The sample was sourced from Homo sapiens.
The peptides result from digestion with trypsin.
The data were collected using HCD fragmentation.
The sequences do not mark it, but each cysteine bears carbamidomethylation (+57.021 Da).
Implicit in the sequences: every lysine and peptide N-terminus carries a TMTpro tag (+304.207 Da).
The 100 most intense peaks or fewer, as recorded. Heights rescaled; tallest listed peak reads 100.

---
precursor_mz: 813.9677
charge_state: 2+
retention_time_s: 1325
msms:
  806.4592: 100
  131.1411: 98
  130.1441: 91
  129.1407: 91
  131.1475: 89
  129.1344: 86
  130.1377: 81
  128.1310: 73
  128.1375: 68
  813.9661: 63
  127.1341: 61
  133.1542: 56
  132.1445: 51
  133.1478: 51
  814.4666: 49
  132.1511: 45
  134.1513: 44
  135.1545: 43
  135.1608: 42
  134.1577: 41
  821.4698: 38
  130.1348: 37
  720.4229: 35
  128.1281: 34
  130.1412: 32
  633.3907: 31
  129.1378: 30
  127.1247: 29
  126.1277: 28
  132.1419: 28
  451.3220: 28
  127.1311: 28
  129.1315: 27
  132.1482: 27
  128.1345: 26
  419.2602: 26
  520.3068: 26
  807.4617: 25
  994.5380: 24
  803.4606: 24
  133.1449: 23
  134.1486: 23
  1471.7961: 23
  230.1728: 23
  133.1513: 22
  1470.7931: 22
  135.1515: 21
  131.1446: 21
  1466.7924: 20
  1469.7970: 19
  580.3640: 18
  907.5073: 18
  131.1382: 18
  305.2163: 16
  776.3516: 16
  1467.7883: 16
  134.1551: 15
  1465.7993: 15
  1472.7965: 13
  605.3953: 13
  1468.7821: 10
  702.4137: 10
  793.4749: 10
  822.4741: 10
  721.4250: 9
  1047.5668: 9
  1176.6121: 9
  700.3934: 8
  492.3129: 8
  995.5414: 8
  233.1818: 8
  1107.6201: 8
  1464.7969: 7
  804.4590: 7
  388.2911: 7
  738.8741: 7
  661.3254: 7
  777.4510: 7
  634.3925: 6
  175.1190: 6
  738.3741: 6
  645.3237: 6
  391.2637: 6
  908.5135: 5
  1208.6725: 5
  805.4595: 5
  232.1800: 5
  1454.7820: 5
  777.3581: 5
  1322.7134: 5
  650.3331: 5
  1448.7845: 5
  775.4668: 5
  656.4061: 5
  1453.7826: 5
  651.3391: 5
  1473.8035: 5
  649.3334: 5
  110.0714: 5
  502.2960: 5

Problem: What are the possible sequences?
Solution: NTLSTPEEK
How sure: 99%

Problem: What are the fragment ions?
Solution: 126.1277 = tag reporter | 127.1247 = tag reporter | 127.1311 = tag reporter | 127.1341 = tag reporter | 128.1281 = tag reporter | 128.1310 = tag reporter | 128.1345 = tag reporter | 128.1375 = tag reporter | 129.1315 = tag reporter | 129.1344 = tag reporter | 129.1378 = tag reporter | 129.1407 = tag reporter | 130.1348 = tag reporter | 130.1377 = tag reporter | 130.1412 = tag reporter | 130.1441 = tag reporter | 131.1382 = tag reporter | 131.1411 = tag reporter | 131.1446 = tag reporter | 131.1475 = tag reporter | 132.1419 = tag reporter | 132.1445 = tag reporter | 132.1482 = tag reporter | 132.1511 = tag reporter | 133.1449 = tag reporter | 133.1478 = tag reporter | 133.1513 = tag reporter | 133.1542 = tag reporter | 134.1486 = tag reporter | 134.1513 = tag reporter | 134.1551 = tag reporter | 134.1577 = tag reporter | 135.1515 = tag reporter | 135.1545 = tag reporter | 135.1608 = tag reporter | 305.2163 = cleaved tag | 391.2637 = a1 | 419.2602 = b1 | 451.3220 = y1 | 492.3129 = a2 | 502.2960 = b2-H2O | 520.3068 = b2 | 580.3640 = y2 | 605.3953 = a3 | 633.3907 = b3 | 634.3925 = b3+i | 702.4137 = b4-H2O | 720.4229 = b4 | 721.4250 = b4+i | 793.4749 = a5 | 803.4606 = b5-H2O | 804.4590 = b5-H2O+i | 805.4595 = b5-H2O+2i | 806.4592 = y4 | 807.4617 = y4+i | 813.9661 = precursor(2+) | 814.4666 = precursor(2+)+i | 821.4698 = b5 | 822.4741 = b5+i | 907.5073 = y5 | 908.5135 = y5+i | 994.5380 = y6 | 995.5414 = y6+i | 1047.5668 = b7 | 1107.6201 = y7 | 1176.6121 = b8 | 1208.6725 = y8

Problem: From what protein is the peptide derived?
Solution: Putative gamma-taxilin 2 (TXLNGY, Q9BZA5), residues 106 to 114; number of other genes with the same peptide: 2.